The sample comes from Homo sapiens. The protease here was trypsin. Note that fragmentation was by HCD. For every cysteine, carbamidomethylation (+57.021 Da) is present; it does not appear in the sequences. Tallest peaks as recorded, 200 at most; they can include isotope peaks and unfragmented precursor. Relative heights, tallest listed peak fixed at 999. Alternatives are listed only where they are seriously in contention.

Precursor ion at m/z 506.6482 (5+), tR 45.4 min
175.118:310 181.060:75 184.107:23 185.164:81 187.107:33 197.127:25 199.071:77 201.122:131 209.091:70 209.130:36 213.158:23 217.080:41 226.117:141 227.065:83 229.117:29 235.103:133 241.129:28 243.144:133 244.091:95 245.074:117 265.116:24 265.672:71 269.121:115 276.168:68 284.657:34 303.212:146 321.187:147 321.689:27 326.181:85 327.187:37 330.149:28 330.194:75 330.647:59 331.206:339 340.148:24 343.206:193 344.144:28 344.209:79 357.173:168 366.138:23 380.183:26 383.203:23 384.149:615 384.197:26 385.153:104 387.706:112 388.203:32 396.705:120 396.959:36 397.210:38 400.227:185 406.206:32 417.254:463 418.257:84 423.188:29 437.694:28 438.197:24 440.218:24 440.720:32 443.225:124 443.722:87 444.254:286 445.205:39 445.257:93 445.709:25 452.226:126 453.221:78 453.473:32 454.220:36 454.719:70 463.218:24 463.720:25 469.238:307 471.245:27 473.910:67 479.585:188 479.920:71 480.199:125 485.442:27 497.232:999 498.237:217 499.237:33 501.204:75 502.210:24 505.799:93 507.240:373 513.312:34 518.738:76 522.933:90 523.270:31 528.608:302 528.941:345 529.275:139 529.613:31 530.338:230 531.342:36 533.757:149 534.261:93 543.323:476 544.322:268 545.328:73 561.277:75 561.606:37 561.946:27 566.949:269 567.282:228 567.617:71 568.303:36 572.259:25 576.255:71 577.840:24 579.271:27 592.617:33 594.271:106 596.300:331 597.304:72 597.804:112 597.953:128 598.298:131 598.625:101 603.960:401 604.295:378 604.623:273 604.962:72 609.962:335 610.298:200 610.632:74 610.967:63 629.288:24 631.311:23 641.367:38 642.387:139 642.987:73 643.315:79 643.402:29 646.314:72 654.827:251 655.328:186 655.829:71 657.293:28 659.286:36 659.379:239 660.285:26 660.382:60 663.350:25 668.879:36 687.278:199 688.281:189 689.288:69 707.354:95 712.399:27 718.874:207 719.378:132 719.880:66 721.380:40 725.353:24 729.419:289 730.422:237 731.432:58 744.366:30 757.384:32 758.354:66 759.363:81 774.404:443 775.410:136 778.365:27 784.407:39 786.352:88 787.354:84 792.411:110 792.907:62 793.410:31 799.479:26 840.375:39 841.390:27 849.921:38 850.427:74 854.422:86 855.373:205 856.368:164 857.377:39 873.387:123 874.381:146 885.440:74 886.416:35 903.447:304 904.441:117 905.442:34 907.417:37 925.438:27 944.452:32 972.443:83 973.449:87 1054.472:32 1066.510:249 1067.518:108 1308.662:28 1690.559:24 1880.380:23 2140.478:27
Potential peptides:
#1 NMQDLVEDFKNKYEDEINKR isolated at M+1 (highly likely)
Chemical formula: C108H170N30O38S
Calculated mass: 2527.2013 Da
From protein: Keratin, type II cytoskeletal 5 (KRT5, P13647)
Annotation:
m/z 175.12: y(1)
m/z 209.13: y(3)^2
m/z 265.67: y(4)^2
m/z 303.21: y(2)
m/z 321.19: y(5)-H2O^2
m/z 321.69: y(5)-H2O^2+i
m/z 330.19: y(5)^2
m/z 344.14: internal VED
m/z 357.17: internal QDL
m/z 387.71: y(6)^2
m/z 400.23: y(3)-NH3
m/z 406.21: internal NKY
m/z 417.25: y(3)
m/z 418.26: y(3)+i
m/z 443.23: y(7)-H2O^2
m/z 443.72: y(7)-H2O^2+i
m/z 452.23: y(7)^2
m/z 479.59: y(11)^3
m/z 479.92: y(11)^3+i
m/z 513.31: y(4)-NH3
m/z 528.61: y(12)^3
m/z 528.94: y(12)^3+i
m/z 529.28: y(12)^3+2i
m/z 529.61: y(12)^3+3i
m/z 530.34: y(4)
m/z 531.34: y(4)+i
m/z 533.76: y(8)^2
m/z 534.26: y(8)^2+i
m/z 566.95: y(13)^3
m/z 567.28: y(13)^3+i
m/z 567.62: y(13)^3+2i
m/z 597.80: y(9)^2
m/z 609.96: y(14)^3
m/z 610.30: y(14)^3+i
m/z 610.63: y(14)^3+2i
m/z 610.97: y(14)^3+3i
m/z 641.37: y(5)-H2O
m/z 642.99: y(15)^3
m/z 646.31: y(10)-NH3^2
m/z 654.83: y(10)^2
m/z 655.33: y(10)^2+i
m/z 655.83: y(10)^2+2i
m/z 659.29: b(11)-NH3^2
m/z 659.38: y(5)
m/z 660.38: y(5)+i
m/z 718.87: y(11)^2
m/z 719.38: y(11)^2+i
m/z 719.88: y(11)^2+2i
m/z 757.38: y(6)-NH3
m/z 774.40: y(6)
m/z 775.41: y(6)+i
m/z 792.41: y(12)^2
m/z 792.91: y(12)^2+i
m/z 793.41: y(12)^2+2i
m/z 849.92: y(13)^2
m/z 850.43: y(13)^2+i
m/z 885.44: y(7)-H2O
m/z 886.42: y(7)-NH3
m/z 903.45: y(7)
m/z 1066.51: y(8)
m/z 1067.52: y(8)+i